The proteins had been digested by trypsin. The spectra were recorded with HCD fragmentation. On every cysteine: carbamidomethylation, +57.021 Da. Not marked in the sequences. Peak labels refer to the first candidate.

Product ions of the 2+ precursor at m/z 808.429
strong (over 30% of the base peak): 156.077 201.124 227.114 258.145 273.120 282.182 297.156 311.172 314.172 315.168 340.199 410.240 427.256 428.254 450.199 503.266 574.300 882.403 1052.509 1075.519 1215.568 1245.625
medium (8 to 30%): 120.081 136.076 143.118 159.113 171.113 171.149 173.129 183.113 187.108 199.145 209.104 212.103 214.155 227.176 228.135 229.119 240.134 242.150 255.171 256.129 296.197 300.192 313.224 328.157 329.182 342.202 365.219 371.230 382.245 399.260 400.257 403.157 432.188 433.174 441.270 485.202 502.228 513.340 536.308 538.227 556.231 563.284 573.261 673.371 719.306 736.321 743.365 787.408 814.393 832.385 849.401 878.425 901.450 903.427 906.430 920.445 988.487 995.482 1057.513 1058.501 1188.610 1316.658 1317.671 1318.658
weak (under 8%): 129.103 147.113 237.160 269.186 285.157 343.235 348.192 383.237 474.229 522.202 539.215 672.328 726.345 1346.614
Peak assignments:
  156.077 y(1)+ +H
  227.114 y(2)+ +A
  340.199 y(3)+ +L
  503.266 y(4)+ +Y
  574.300 y(5)+ +A
  673.371 y(6)+ +V
  787.408 y(7)+ +N
  901.450 y(8)+ +N
  988.487 y(9)+ +S
  1075.519 y(10)+ +S
  1188.610 y(11)+ +I
  1245.625 y(12)+ +G
  1316.658 y(13)+ +A
  201.124 b(2)+ +IS
  300.192 b(3)+ +V
  371.230 b(4)+ +A
  428.254 b(5)+ +G
  209.104 y(2)-H2O+
  1057.513 y(10)-H2O+
  1058.501 y(10)-NH3+
  743.365 y(15)-NH3++
  183.113 b(2)-H2O+
  282.182 b(3)-H2O+
  410.240 b(5)-H2O+
  173.129 a(2)+
  343.235 a(4)+
  400.257 a(5)+
  143.118 internal VA-CO
  159.113 internal SV-CO
  171.113 internal VA
  187.108 internal SV
  228.135 internal VAG
  240.134 internal SVA-H2O
  242.150 internal AGI
  258.145 internal SVA
  285.157 internal NVA
  315.168 internal SVAG
  329.182 internal AGIS
  348.192 internal AYL
  403.157 internal SSNN
  136.076 immonium Y
  1317.671 y(13)+ isotope
Candidate peptides: {"ISVAGISSNNVAYLAH": "99%"}
Mods: none | Chemical formula: C71H114N20O23 | Theoretical neutral mass: 1614.8366 Da | Intensity explained: 57% | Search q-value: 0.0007 | Precursor neutral mass: 1614.843 Da | Cleavage: one end was not made by the enzyme | Residues the ladder does not order: I1-S2